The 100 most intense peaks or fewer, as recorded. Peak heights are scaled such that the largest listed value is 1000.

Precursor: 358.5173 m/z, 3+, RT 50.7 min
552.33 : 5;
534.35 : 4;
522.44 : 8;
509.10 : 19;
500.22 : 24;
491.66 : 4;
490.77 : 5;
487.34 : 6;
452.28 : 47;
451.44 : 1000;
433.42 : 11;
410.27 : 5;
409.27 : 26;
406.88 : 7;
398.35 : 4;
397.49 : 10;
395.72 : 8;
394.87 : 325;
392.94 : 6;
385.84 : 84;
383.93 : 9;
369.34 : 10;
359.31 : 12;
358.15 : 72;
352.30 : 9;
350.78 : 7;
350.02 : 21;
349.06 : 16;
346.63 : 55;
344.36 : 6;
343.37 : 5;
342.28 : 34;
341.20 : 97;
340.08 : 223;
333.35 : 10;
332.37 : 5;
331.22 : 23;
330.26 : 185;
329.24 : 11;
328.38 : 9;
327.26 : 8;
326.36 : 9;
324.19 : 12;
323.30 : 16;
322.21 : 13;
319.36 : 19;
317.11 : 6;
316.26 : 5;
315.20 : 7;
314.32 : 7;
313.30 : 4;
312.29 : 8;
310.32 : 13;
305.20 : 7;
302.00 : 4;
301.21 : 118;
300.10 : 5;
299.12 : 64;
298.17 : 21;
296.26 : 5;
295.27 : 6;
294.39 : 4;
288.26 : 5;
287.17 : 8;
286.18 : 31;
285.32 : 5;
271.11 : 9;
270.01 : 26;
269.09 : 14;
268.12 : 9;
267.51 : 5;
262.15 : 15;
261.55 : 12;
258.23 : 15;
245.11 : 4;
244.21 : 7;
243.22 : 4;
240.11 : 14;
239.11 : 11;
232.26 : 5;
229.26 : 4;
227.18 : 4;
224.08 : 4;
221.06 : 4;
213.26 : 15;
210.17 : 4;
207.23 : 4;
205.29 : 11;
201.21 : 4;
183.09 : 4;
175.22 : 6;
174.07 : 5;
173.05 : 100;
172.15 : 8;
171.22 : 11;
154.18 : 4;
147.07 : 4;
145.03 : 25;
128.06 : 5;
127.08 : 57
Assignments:
- 409.27: y3
- 330.26: y5 2+
- 394.87: y6 2+
- 451.44: y7 2+
- 301.21: y7 3+
- 173.05: b2
- 286.18: b3
- 385.84: y6-H2O 2+
- 145.03: a2
- 410.27: y3 isotope
Top candidate: GDIEHIFSR, probability 0.99
Modified residues: none
Molecular formula: C47H72N14O15
Monoisotopic mass: 1072.5302 Da
Cleavages seen: 4 of 8
Order not shown by the fragments: G1-D2, H5-I6, F7-R9

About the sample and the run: The specimen is from Clostridioides difficile 050-P50-2011. Sample conditions: material: cells (cytoplasmic proteome); genotype: wild type; treatment: high iron; dose: 15 µM iron; time: exponential growth phase; medium: Clostridium difficile minimal medium (CDMM). Enzyme used for proteolysis: trypsin. Run on LTQ Orbitrap Elite, fragmented with CID. Low-resolution MS/MS; allow 0.5 m/z on fragment masses.